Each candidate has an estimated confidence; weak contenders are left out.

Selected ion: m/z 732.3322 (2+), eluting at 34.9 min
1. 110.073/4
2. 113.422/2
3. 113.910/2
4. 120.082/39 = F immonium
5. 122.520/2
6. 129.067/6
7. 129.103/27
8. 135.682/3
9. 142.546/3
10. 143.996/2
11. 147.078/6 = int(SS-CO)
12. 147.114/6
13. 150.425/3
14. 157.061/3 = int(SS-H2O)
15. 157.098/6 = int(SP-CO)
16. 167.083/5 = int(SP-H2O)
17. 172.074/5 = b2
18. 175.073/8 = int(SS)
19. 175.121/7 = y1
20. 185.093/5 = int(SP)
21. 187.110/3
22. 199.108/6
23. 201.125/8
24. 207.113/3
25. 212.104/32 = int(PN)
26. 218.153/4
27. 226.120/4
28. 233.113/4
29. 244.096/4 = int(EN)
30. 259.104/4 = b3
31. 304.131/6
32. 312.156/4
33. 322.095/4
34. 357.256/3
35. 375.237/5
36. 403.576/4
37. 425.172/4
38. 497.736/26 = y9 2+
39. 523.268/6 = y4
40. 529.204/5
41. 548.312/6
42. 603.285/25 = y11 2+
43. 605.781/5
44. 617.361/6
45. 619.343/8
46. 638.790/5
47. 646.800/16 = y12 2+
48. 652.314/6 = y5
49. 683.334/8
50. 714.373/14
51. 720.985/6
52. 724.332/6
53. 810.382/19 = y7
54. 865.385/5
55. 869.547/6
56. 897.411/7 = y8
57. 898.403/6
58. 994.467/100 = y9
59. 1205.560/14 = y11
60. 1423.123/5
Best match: GNSPNPSSAENSFR
Probability: 0.99
Close rivals: none
Elemental formula: C59H90N20O24
Monoisotopic mass: 1462.6437 Da
Share of listed intensity explained: 61%
Bond coverage: 8 of 13
Observed mass: 1462.650 Da

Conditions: The analysed material came from Homo sapiens. The spectra were recorded with HCD fragmentation.